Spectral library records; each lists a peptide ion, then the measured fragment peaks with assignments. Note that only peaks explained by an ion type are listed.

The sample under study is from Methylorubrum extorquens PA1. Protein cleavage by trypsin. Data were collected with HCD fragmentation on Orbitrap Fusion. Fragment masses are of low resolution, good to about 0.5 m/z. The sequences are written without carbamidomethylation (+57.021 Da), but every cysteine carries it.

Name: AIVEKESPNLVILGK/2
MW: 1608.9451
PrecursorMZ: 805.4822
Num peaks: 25
129.2 59 y1-H2O+
147.1 23 y1+
157.2 60 a2+
185.1 89 b2+
204.3 100 y2+
284.3 65 b3+
317.2 100 y3+
413.3 37 b4+
430.4 81 y4+
431.5 20 y4+ isotope
485.0 31 b9++
529.5 16 y5+
541.5 96 b5+
542.4 20 b5+ isotope
599.7 85 y11++
664.3 35 y12++
670.4 18 b6+
713.8 87 y13++
757.6 22 b7+
853.7 41 y8+
940.6 52 y9+
1069.8 96 y10+
1081.8 22 b10+
1180.9 50 b11+
1181.9 17 b11+ isotope
Certainty: 99%